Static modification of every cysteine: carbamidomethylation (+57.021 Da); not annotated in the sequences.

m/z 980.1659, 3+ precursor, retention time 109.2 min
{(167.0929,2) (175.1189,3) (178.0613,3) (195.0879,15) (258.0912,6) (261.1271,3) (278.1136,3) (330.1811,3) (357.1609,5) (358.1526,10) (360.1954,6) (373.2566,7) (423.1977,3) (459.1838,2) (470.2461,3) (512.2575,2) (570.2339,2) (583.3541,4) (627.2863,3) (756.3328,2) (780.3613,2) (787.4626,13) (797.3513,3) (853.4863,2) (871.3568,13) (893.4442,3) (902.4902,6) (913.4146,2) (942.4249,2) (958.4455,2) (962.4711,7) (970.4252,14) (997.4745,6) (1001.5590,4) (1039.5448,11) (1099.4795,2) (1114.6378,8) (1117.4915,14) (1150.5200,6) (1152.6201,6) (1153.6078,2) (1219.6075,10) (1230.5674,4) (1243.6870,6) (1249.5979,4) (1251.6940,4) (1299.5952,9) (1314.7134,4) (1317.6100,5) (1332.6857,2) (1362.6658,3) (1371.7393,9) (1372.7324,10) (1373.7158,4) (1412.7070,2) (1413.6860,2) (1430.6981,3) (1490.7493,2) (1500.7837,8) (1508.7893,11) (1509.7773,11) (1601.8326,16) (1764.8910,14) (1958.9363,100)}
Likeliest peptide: GFHGIDEDVFLSLPCVLGENGVSHVIK - 98%
Molecular formula: C132H204N34O40S | Calculated monoisotopic mass: 2937.4695 Da | Error: +2.2 ppm | Intensity explained: 28% | Bonds covered: 14 of 26 | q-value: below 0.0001
Peak assignments:
357.1609 internal PCV
423.1977 internal HGID
512.2575 b5
583.3541 y5
627.2863 b6
756.3328 b7
853.4863 y8
871.3568 b8
902.4902 y17-H2O++
942.4249 a9
970.4252 b9
1039.5448 y10
1099.4795 b10-H2O
1117.4915 b10
1152.6201 y11
1230.5674 b11
1251.6940 y12
1299.5952 b12-H2O
1317.6100 b12
1412.7070 b13-H2O
1430.6981 b13
1490.7493 y14-H2O
1508.7893 y14

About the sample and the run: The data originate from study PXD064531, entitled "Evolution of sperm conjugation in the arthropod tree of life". Sample conditions: organism: Cuerna striata; material: spermatostyles (pooled from several males); extract: SDS-PAGE gel slice, in-gel tryptic digest; fraction: gel slice 4. Proteins were subjected to digestion with trypsin. The experiment used Orbitrap Fusion Lumos as its mass spectrometer.